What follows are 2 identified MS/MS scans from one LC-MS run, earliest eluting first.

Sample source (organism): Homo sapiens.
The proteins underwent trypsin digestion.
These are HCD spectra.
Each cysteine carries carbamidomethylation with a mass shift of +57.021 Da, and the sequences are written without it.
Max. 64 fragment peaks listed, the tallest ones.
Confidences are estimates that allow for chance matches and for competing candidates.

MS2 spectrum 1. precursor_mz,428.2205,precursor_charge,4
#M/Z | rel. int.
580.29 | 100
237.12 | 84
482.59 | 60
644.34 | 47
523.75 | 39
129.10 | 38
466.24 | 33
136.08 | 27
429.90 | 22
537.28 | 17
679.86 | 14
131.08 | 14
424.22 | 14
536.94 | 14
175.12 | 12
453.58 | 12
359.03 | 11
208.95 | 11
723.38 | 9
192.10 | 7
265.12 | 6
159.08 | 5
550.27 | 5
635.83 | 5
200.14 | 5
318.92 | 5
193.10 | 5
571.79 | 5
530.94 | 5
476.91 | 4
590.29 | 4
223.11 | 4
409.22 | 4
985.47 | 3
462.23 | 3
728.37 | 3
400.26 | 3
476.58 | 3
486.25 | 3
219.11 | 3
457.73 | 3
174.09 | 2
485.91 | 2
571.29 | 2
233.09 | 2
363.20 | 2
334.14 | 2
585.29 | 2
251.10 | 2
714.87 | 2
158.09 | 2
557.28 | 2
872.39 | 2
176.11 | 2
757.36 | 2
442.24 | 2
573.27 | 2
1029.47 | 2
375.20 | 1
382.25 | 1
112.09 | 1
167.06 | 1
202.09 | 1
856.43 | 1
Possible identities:
1. TYSAKLDNARQSAER, probability 0.99
Ions assigned:
mz,ion
580.29,y(10) 2+
237.12,a(2)
482.59,y(13) 3+
644.34,y(11) 2+
523.75,y(9) 2+
466.24,y(8) 2+
136.08,imm(Y)
429.90,y(11) 3+
537.28,y(14) 3+ isotope
679.86,y(12) 2+
131.08,internal SA-CO
536.94,y(14) 3+
175.12,y(1)
453.58,y(12) 3+
723.38,y(13) 2+
265.12,b(2)
159.08,internal SA
635.83,y(11)-NH3 2+
200.14,internal AK
571.79,y(10)-NH3 2+
590.29,y(5)
223.11,y(4)-NH3 2+
409.22,y(7) 2+
462.23,y(4)
400.26,internal SAKL
457.73,y(8)-NH3 2+
571.29,y(10)-H2O 2+
233.09,internal YS-H2O
334.14,b(3)-H2O
251.10,internal YS
714.87,y(13)-NH3 2+
158.09,y(1)-NH3
573.27,y(5)-NH3
1029.47,y(9)-NH3
375.20,y(3)
112.09,imm(R-NH3)

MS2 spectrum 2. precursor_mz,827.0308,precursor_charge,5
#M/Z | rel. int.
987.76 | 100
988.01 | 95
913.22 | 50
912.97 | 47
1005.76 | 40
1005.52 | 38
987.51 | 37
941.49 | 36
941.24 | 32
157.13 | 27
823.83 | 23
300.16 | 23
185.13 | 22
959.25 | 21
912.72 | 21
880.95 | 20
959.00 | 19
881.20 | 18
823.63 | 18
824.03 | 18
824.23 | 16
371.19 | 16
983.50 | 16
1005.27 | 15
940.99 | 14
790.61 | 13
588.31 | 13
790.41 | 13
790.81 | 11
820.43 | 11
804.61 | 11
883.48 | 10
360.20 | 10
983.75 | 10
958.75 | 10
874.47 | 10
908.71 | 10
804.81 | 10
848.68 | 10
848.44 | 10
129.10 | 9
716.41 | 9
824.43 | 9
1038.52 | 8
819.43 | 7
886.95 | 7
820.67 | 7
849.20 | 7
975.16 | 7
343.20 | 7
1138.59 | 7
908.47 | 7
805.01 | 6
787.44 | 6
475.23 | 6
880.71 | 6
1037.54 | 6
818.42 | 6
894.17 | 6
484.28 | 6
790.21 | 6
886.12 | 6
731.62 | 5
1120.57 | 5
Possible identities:
1. LADALQELRAQHEDQVEQYKKELEKTYSAKLDNAR, probability 0.90
Ions assigned:
mz,ion
157.13,a(2)
823.83,p-NH3 5+ isotope
300.16,b(3)
185.13,b(2)
823.63,p-NH3 5+
824.03,p-NH3 5+ 2nd isotope
824.23,p-NH3 5+ 3rd isotope
371.19,b(4)
790.61,y(33) 5+ 2nd isotope
588.31,y(5)
790.41,y(33) 5+ isotope
790.81,y(33) 5+ 3rd isotope
883.48,y(15) 2+
360.20,y(3)
874.47,y(8)
716.41,y(6)
819.43,y(14) 2+
343.20,a(4)
1138.59,y(10)
787.44,y(7)
475.23,y(4)
1037.54,y(9)
484.28,b(5)
790.21,y(33) 5+
886.12,y(22) 3+
1120.57,y(10)-H2O